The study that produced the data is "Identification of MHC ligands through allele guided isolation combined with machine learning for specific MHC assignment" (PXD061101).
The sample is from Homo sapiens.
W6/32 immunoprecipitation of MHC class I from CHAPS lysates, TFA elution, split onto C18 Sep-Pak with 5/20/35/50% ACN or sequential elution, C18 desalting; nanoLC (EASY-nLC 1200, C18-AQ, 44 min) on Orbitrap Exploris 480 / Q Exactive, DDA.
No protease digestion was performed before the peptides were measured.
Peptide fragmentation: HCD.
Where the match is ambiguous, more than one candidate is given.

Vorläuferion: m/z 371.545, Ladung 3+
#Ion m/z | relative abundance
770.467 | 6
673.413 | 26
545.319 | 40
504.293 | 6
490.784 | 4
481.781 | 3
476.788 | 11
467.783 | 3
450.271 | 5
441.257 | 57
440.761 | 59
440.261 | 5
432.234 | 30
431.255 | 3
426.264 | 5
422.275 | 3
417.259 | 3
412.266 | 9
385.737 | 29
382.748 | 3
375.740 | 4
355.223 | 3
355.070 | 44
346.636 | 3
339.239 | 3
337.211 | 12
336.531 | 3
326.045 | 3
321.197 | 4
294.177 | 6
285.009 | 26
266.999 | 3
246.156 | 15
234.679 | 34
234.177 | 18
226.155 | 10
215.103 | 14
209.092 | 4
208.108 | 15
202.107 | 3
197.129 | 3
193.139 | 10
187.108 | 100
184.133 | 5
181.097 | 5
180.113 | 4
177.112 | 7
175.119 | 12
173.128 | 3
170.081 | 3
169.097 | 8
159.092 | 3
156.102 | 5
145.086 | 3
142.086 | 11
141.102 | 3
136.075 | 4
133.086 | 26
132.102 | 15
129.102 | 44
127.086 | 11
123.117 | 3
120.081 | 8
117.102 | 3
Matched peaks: 175.119 y_1+ +R; 246.156 y_2+ +A; 432.234 y_3+ +W; 545.319 y_4+ +L; 673.413 y_5+ +K; 337.211 y_5++; 770.467 y_6+ +P; 385.737 y_6++; 215.103 b_2+ +DV; 208.108 y_3-NH3++; 441.257 y_7-NH3++; 490.784 y_8-NH3++; 187.108 a_2+; 226.155 int. PK; 339.239 int. PKL; 159.092 immonium W
Likeliest peptide: DVQPKLWAR (prob. 0.99)
Intensity explained: 45%
Backbone bonds with an ion: 7 of 8
Protein: NADH dehydrogenase [ubiquinone] 1 alpha subcomplex subunit 2 (NDUFA2, O43678)
Precursor neutral mass: 1111.613 Da